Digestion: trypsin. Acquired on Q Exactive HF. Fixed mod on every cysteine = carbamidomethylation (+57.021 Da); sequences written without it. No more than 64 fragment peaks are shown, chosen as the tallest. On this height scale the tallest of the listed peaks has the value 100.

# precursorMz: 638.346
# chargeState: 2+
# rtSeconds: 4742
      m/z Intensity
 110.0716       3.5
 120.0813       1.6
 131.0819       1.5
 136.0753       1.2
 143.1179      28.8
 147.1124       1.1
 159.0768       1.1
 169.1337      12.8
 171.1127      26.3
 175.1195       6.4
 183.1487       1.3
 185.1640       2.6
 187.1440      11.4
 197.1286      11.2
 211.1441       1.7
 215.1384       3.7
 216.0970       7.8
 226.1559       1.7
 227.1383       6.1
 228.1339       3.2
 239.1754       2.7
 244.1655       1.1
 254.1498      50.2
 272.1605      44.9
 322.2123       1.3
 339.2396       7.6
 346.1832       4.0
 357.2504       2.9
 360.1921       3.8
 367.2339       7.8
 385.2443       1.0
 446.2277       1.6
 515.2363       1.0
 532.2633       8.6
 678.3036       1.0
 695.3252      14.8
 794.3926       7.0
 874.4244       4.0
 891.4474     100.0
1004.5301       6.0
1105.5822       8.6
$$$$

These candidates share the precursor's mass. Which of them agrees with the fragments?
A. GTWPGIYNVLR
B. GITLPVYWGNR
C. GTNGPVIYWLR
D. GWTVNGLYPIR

Which one? B, GITLPVYWGNR. Per candidate, the matched b and y ions number 2 for A, 12 for B, 2 for C and 2 for D.

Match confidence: 99%
Peak annotations:
| m/z | ion |
|---|---|
| 136.08 | imm Y |
| 143.12 | a2 |
| 169.13 | internal-PV-CO |
| 171.11 | b2 |
| 175.12 | y1 |
| 183.15 | internal-LP-CO |
| 187.14 | internal-IT-CO |
| 197.13 | internal-PV |
| 211.14 | internal-LP |
| 215.14 | internal-IT |
| 244.17 | a3 |
| 254.15 | b3-H2O |
| 272.16 | b3 |
| 346.18 | y3 |
| 357.25 | a4 |
| 360.19 | internal-PVY |
| 367.23 | b4-H2O |
| 385.24 | b4 |
| 446.23 | y7 2+ |
| 515.24 | y4-NH3 |
| 532.26 | y4 |
| 678.30 | y5-NH3 |
| 695.33 | y5 |
| 794.39 | y6 |
| 874.42 | y7-NH3 |
| 891.45 | y7 |
| 1004.53 | y8 |
| 1105.58 | y9 |